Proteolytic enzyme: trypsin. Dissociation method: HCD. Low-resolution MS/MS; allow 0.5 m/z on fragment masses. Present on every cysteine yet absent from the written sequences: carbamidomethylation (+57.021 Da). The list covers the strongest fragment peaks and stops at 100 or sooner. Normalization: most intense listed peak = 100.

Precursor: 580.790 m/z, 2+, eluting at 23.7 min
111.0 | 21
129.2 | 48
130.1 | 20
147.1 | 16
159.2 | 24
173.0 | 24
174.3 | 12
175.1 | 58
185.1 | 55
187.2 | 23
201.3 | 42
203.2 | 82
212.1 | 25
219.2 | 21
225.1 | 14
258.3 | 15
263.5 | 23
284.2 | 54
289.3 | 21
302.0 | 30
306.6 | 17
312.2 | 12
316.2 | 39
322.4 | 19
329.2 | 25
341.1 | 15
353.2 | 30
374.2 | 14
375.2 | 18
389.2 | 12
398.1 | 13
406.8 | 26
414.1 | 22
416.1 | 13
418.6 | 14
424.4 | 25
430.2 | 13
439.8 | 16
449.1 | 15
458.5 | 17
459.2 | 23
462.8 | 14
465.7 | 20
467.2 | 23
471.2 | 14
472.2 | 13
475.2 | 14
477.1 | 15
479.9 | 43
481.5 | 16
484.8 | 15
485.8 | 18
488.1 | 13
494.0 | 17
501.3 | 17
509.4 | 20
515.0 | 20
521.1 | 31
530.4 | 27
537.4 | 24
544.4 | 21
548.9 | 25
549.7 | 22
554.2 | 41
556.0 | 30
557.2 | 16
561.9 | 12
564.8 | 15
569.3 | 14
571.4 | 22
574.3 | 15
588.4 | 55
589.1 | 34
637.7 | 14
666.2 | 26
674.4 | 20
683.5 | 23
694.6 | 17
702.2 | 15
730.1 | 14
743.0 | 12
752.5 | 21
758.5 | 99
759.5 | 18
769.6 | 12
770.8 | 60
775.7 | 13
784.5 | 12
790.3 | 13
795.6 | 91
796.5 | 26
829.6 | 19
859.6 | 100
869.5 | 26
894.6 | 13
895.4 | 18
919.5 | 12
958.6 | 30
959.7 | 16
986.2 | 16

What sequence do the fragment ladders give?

Precursor (2+) at m/z 580.790: neutral mass 1159.565 Da.

y series read C-terminus first; origin at water plus a proton (19.018):
y2 312.2: +293.2 = a gap that may be H + R (this step gives no order)
y3 459.2: +147.0 = possibly F, or M(+15.99)
y4 588.4: +129.2 = E
y6 758.5: +170.1 = a gap that may be A + V, or G + L/I (this step gives no order)
y7 859.6: +101.1 = T
y8 958.6: +99.0 = V
MH+ minus the last y ion: 202.0 = a gap that may be A + M, or D + S, or T + T (this step gives no order)

That gives [202.0]VT[170.1]E[147.0][293.2]; these steps do not settle the rest.

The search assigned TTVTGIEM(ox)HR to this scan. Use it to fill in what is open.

The gap of 202.0 is TT, calculated 202.095.
The gap of 170.1 is GI, calculated 170.106.
The gap of 147.0 is M(ox), calculated 147.035.
The gap of 293.2 is HR, calculated 293.160.
Its calculated mass is 1159.566 Da, and the precursor gives 1159.565.

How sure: 0.99
Ions assigned: 175.1 -> y1 or a2; 185.1 -> b2-H2O; 203.2 -> b2; 284.2 -> b3-H2O; 312.2 -> y2; 459.2 -> y3; 479.9 -> y8(2+); 588.4 -> y4; 758.5 -> y6; 759.5 -> y6 13C; 859.6 -> y7; 958.6 -> y8; 959.7 -> y8 13C